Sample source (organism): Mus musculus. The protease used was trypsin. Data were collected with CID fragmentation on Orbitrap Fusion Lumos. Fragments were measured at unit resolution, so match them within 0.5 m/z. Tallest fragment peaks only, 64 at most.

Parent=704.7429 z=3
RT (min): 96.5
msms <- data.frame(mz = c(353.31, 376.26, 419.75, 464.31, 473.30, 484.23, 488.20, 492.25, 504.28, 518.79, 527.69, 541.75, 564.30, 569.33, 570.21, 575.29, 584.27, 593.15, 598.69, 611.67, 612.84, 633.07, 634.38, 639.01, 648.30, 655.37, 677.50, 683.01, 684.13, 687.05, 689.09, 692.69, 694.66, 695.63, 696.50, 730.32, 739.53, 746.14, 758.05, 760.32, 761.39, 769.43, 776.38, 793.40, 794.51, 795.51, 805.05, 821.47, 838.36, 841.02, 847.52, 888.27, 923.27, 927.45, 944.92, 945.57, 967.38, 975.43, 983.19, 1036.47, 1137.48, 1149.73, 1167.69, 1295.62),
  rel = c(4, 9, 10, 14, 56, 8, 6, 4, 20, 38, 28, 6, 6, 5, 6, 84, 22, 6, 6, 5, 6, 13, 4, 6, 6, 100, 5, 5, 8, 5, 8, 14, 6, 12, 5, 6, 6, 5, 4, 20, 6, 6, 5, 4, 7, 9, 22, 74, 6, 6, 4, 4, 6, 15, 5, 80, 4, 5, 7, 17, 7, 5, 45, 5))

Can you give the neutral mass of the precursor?
2111.207 Da, obtained as 3 × (m/z − 1.00728).

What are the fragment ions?
376.26,y(1) +K(+229.16)
504.28,y(2) +Q
575.29,y(3) +A
945.57,y(6) +PSW
473.30,y(6)++
793.40,y(12)++
739.53,b(5)
419.75,b(6)++ +V
484.23,b(7)++ +E
527.69,b(8)++ +S
1167.69,b(9) +L
584.27,b(9)++
633.07,b(10)++ +P
769.43,b(12)++ +SW
805.05,b(13)++ +A
927.45,y(6)-H2O
518.79,b(8)-H2O++
760.32,b(12)-H2O++

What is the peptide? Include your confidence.
1. (+229.16)-VVVPDVESLPSWAQK(+229.16) | 0.99

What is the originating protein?
Long-chain-fatty-acid--CoA ligase 1 (Acsl1, P41216), residues 601 to 615.

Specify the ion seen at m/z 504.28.
The identity of the m/z 504.28 peak is y(2): the last 2 residues (QK), charge 1+.